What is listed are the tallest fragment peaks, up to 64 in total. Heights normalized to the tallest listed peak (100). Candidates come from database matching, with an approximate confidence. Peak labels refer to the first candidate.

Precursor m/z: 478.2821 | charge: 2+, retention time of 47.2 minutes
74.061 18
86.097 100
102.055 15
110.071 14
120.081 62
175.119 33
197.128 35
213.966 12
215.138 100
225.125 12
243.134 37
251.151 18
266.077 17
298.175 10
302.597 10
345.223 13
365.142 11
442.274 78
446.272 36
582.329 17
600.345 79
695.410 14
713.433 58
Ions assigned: 175.119 -> y(1) +R, 345.223 -> y(3) +AV, 442.274 -> y(4) +P, 600.345 -> y(6) +GT, 713.433 -> y(7) +L, 243.134 -> b(2) +EI, 582.329 -> y(6)-18, 695.410 -> y(7)-18, 225.125 -> b(2)-18, 102.055 -> a(1), 215.138 -> a(2), 74.061 -> imm T, 86.097 -> imm L/I
Top hit: EILGTPAVR
Probability: 99%
Elemental formula: C42H74N12O13
Theoretical neutral mass: 954.5498 Da

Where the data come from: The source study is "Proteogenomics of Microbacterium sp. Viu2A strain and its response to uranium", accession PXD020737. The biological source of the sample is Microbacterium sp. Digest: trypsin. MS/MS acquired on Q Exactive HF.